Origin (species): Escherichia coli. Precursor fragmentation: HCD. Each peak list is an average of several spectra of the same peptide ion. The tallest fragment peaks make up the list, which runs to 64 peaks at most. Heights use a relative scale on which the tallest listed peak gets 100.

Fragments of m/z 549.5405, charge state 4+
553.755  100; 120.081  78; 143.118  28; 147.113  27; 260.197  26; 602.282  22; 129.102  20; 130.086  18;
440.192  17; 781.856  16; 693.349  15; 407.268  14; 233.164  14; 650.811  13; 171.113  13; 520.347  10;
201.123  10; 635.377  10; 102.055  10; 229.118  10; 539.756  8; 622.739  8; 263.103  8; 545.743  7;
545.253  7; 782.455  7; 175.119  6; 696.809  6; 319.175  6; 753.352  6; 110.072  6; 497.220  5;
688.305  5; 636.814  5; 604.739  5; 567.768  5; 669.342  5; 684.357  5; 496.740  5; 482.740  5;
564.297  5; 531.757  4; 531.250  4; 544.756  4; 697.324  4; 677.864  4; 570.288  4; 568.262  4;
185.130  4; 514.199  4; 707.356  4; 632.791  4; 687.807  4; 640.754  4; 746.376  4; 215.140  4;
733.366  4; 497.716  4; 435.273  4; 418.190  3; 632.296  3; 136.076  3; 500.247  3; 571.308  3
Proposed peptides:
  LGIEEGIELNPPLFDLFLK and a potassium ion in place of a proton (+37.956 Da), position not fixed by the fragments [0.90]
Protein: Phosphoribosylaminoimidazole-succinocarboxamide synthase (purC, P0A7D7)
Peak labels:
- imm. E, 102.055
- imm. F, 120.081
- y1-H2O, 129.102
- y1-NH3, 130.086
- a2, 143.118
- y1, 147.113
- b2, 171.113
- y2, 260.197
- y3, 407.268
- y4, 520.347
- internal PPLFD, 570.288
- y5, 635.377
- y6, 782.455